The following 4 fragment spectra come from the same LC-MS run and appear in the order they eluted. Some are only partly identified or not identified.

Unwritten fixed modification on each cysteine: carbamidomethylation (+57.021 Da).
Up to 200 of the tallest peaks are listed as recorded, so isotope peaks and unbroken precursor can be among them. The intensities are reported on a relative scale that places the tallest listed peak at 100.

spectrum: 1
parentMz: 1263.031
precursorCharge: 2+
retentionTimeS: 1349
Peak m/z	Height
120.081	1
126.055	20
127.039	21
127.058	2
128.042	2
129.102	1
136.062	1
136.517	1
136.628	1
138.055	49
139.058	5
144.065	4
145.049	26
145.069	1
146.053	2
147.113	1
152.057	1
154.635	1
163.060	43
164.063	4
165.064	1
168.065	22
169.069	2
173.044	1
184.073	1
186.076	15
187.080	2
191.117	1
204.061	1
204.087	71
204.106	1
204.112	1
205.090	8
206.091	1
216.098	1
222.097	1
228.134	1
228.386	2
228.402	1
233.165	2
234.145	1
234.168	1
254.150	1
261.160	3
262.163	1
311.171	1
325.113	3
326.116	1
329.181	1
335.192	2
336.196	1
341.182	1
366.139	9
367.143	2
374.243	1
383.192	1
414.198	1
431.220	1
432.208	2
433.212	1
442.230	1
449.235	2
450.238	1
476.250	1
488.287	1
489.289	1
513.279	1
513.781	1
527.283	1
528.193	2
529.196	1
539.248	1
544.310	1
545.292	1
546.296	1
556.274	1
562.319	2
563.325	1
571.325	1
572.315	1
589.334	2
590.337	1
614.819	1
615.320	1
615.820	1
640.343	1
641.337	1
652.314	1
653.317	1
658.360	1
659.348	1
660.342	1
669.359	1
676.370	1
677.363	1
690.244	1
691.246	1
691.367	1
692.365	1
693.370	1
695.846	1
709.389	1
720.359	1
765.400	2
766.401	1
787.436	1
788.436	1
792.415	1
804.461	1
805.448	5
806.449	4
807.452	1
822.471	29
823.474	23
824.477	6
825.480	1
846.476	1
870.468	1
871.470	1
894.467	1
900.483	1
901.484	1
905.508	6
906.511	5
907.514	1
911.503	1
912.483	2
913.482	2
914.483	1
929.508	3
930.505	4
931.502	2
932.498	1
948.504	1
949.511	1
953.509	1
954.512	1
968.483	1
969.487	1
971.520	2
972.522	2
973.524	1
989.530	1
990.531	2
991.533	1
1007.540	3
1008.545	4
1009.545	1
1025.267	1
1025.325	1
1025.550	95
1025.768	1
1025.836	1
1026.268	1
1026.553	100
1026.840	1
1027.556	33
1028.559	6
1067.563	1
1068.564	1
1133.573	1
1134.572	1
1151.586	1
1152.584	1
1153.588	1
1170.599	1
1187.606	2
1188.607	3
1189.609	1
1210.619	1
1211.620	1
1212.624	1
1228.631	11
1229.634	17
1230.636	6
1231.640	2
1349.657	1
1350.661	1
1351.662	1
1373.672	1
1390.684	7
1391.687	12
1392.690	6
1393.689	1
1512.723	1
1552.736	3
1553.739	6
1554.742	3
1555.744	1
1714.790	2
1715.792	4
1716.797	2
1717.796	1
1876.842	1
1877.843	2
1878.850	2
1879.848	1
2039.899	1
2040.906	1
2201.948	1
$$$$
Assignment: LFLN[Glycan:HexNAc2Hex8]TSK (confidence 0.90)
Measured neutral mass: 2524.047 Da
Peak labels: 129.102 y1-18 | 138.055 HexNAc fragment oxonium | 139.058 HexNAc fragment oxonium isotope | 144.065 HexNAc fragment oxonium | 145.069 HexNAc fragment oxonium isotope | 168.065 HexNAc-2H2O oxonium | 169.069 HexNAc-2H2O oxonium isotope | 186.076 HexNAc-H2O oxonium | 187.080 HexNAc-H2O oxonium isotope | 204.087 HexNAc oxonium | 205.090 HexNAc oxonium isotope | 206.091 HexNAc oxonium 2nd isotope | 216.098 int(NT) | 228.134 int(LN) | 233.165 a2 | 234.168 a2 isotope | 261.160 b2 | 262.163 b2 isotope | 311.171 int(LNT-18) | 329.181 int(LNT) | 335.192 y3 | 336.196 y3 isotope | 366.139 HexHexNAc oxonium | 367.143 HexHexNAc oxonium isotope | 432.208 y4-17 | 433.212 y4-17 isotope | 449.235 y4 | 450.238 y4 isotope | 476.250 int(FLNT) | 513.279 Y1(2+) | 513.781 Y1(2+) isotope | 528.193 Hex2HexNAc oxonium | 529.196 Hex2HexNAc oxonium isotope | 545.292 y5-17 | 546.296 y5-17 isotope | 562.319 y5 | 563.325 y5 isotope | 589.334 b5 | 590.337 b5 isotope | 822.471 Y0 | 823.474 Y0 isotope | 824.477 Y0 2nd isotope | 825.480 Y0 3rd isotope | 1025.550 Y1 | 1228.631 Y2 | 1229.634 Y2 isotope | 1230.636 Y2 2nd isotope | 1231.640 Y2 3rd isotope | 1390.684 Y3 | 1391.687 Y3 isotope | 1392.690 Y3 2nd isotope | 1393.689 Y3 3rd isotope | 1552.736 Y4 | 1714.790 Y5

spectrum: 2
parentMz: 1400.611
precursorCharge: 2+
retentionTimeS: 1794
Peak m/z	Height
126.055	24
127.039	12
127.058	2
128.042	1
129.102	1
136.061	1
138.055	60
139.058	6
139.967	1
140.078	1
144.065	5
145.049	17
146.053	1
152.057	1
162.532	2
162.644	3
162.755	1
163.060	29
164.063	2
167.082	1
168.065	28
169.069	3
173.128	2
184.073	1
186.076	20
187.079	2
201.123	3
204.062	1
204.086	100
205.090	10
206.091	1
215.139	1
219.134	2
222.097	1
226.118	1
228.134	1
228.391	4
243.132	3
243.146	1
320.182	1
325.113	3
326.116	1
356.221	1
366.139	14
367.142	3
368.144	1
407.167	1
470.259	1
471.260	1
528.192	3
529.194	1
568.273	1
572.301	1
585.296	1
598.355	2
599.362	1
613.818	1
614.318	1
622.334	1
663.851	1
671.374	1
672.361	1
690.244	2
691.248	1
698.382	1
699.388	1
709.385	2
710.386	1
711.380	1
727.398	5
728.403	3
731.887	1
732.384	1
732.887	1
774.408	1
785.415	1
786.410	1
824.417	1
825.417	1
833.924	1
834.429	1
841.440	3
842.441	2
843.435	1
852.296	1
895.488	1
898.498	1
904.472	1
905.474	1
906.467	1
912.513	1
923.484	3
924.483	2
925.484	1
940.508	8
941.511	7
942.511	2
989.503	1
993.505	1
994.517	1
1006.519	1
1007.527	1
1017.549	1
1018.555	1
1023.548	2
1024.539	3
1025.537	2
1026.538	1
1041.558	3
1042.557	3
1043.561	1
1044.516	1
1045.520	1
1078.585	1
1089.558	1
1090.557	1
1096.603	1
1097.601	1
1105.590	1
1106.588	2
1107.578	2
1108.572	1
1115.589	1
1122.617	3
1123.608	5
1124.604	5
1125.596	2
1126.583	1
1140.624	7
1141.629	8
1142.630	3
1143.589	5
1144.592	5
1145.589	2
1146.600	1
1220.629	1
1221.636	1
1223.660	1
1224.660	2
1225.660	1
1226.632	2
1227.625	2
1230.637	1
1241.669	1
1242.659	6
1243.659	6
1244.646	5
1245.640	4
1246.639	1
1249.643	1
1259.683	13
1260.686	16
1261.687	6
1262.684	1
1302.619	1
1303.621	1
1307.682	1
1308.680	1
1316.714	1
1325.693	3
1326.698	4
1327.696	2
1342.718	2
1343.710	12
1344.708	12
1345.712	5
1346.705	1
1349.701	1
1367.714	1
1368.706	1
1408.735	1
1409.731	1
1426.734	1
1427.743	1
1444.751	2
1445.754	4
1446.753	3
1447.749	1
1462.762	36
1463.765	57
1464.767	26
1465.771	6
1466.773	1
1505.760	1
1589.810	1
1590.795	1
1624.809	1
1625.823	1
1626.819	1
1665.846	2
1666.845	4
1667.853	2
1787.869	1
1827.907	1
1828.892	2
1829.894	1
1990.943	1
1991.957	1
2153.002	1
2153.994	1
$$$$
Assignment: LEINKEN[Glycan:HexNAc2Hex7]VTVT (confidence 0.90)
Measured neutral mass: 2799.207 Da
Peak labels: 138.055 HexNAc fragment oxonium | 139.058 HexNAc fragment oxonium isotope | 144.065 HexNAc fragment oxonium | 168.065 HexNAc-2H2O oxonium | 169.069 HexNAc-2H2O oxonium isotope | 186.076 HexNAc-H2O oxonium | 187.079 HexNAc-H2O oxonium isotope | 201.123 y2-18 | 204.086 HexNAc oxonium | 205.090 HexNAc oxonium isotope | 206.091 HexNAc oxonium 2nd isotope | 215.139 a2 | 219.134 y2 | 228.134 int(IN) | 243.132 b2 | 243.146 int(NK) | 366.139 HexHexNAc oxonium | 367.142 HexHexNAc oxonium isotope | 368.144 HexHexNAc oxonium 2nd isotope | 470.259 b4 | 528.192 Hex2HexNAc oxonium | 529.194 Hex2HexNAc oxonium isotope | 598.355 b5 | 599.362 b5 isotope | 709.385 b6-18 | 710.386 b6-18 isotope | 727.398 b6 | 728.403 b6 isotope | 824.417 b7-17 | 825.417 b7-17 isotope | 841.440 b7 | 842.441 b7 isotope | 912.513 a8 | 923.484 b8-17 | 924.483 b8-17 isotope | 925.484 b8-17 2nd isotope | 940.508 b8 | 941.511 b8 isotope | 942.511 b8 2nd isotope | 1023.548 b9-18 | 1041.558 b9 | 1042.557 b9 isotope | 1043.561 b9 2nd isotope | 1122.617 b10-18 | 1123.608 b10-17 | 1124.604 b10-17 isotope | 1140.624 b10 | 1141.629 b10 isotope | 1142.630 b10 2nd isotope | 1259.683 Y0 | 1260.686 Y0 isotope | 1261.687 Y0 2nd isotope | 1262.684 Y0 3rd isotope | 1462.762 Y1 | 1463.765 Y1 isotope | 1464.767 Y1 2nd isotope | 1465.771 Y1 3rd isotope | 1665.846 Y2

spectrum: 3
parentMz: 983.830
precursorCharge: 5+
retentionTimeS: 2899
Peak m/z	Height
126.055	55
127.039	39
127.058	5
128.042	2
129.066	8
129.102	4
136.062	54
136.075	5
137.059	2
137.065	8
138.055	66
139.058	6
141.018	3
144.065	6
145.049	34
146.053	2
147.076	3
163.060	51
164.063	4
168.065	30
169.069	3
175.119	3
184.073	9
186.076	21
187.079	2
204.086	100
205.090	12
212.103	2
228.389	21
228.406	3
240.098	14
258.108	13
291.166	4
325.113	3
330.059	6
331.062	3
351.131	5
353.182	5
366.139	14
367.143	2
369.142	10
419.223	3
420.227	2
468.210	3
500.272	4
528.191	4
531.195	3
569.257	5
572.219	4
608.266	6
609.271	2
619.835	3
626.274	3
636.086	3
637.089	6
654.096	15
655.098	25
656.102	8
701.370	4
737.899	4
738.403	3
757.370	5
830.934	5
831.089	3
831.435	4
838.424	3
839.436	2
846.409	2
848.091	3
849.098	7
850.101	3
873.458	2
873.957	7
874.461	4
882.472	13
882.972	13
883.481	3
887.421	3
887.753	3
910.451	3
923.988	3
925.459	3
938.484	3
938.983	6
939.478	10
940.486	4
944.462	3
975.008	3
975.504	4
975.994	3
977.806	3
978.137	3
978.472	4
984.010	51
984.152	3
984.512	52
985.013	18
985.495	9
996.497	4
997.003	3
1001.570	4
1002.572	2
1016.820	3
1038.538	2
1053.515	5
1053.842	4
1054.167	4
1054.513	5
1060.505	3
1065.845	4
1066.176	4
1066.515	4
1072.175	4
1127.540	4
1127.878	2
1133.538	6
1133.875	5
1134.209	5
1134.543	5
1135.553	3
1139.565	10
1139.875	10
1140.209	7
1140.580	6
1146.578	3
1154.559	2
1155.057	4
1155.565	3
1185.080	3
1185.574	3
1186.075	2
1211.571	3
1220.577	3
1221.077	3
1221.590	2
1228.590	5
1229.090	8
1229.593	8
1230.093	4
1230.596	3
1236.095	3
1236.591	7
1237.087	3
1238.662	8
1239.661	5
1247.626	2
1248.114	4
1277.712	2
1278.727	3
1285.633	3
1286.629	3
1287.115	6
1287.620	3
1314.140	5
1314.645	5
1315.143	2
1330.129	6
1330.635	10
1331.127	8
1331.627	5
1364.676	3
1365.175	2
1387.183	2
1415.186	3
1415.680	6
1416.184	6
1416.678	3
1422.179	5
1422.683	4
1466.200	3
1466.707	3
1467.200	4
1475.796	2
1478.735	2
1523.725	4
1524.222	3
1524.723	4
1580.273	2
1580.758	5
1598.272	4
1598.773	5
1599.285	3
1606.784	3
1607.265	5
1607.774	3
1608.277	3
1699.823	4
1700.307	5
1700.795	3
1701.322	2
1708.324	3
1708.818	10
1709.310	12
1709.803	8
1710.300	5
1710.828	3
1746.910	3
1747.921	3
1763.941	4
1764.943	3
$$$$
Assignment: EQLDTGLSTYN[Glycan:HexNAc2Hex8]DSQWHVVTVTHNNNALR (confidence 0.90)
Measured neutral mass: 4914.114 Da
Peak labels: 136.075 imm Y | 138.055 HexNAc fragment oxonium | 139.058 HexNAc fragment oxonium isotope | 144.065 HexNAc fragment oxonium | 168.065 HexNAc-2H2O oxonium | 169.069 HexNAc-2H2O oxonium isotope | 175.119 y1 | 186.076 HexNAc-H2O oxonium | 187.079 HexNAc-H2O oxonium isotope | 204.086 HexNAc oxonium | 205.090 HexNAc oxonium isotope | 240.098 b2-18 | 258.108 b2 | 353.182 b3-18 | 366.139 HexHexNAc oxonium | 367.143 HexHexNAc oxonium isotope | 468.210 b4-18 | 528.191 Hex2HexNAc oxonium | 569.257 b5-18 | 626.274 b6-18 | 701.370 y6 | 737.899 y13(2+) | 738.403 y13(2+) isotope | 757.370 b7 | 830.934 y14(2+) | 831.435 y14(2+) isotope | 838.424 y7 | 938.484 y16(2+) | 938.983 y16(2+) isotope | 939.478 y8 | 940.486 y8 isotope | 1228.590 y21(2+) | 1229.090 y21(2+) isotope | 1229.593 y21(2+) 2nd isotope | 1230.093 y21(2+) 3rd isotope | 1238.662 y11 | 1239.661 y11 isotope | 1606.784 Y0(2+) | 1708.324 Y1(2+) | 1708.818 Y1(2+) isotope | 1709.310 Y1(2+) 2nd isotope | 1709.803 Y1(2+) 3rd isotope

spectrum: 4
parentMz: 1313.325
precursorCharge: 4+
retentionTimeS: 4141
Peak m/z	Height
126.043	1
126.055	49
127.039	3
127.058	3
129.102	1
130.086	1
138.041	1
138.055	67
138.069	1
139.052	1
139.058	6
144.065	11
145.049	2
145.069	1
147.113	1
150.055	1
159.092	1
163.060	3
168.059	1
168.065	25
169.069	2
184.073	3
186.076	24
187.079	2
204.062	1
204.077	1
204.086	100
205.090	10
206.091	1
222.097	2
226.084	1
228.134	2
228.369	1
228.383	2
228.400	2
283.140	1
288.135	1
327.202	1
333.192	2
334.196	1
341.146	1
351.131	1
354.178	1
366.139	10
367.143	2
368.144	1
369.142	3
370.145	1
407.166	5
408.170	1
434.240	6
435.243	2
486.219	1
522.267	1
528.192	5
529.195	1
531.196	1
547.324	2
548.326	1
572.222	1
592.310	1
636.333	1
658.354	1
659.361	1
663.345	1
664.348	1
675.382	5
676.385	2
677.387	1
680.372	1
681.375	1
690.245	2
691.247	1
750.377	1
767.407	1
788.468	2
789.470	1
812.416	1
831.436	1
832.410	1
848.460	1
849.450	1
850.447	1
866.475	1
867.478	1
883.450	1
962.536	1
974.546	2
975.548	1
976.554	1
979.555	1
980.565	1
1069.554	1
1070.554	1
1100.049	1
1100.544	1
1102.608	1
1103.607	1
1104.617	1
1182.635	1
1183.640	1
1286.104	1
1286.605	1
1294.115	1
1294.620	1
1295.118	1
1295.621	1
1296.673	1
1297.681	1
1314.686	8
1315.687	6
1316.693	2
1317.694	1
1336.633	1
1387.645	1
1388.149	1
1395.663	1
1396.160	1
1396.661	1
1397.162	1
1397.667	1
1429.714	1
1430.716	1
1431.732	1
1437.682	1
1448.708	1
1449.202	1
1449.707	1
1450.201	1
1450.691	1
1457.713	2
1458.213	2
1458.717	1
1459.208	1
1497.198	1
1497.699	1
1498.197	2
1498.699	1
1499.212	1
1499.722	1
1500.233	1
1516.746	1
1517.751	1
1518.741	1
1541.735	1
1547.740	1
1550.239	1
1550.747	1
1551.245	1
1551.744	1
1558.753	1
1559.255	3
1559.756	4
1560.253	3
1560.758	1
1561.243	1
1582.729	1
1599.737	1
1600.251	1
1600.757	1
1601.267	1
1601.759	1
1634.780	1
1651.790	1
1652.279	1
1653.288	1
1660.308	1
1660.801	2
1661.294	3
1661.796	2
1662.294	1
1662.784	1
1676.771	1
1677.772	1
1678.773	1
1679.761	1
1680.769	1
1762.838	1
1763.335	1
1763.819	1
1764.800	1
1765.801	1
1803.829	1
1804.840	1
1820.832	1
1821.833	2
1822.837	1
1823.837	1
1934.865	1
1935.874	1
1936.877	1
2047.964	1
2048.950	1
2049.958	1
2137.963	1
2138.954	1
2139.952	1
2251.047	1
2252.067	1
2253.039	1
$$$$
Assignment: not identified
Measured neutral mass: 5249.271 Da

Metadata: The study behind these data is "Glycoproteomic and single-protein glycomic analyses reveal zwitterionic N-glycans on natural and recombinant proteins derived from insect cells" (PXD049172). Species listed for the study: Spodoptera frugiperda and Trichoplusia ni. Conditions of this sample: strain: Sf9; material: whole cell lysate; medium: IPL-41 medium without additives; time: 4 days; extract: tryptic glycopeptides, IP-HILIC enriched; fraction: IP-HILIC fraction 35. The protein sample was treated with trypsin for digestion. The instrument in this experiment was Orbitrap Exploris 480.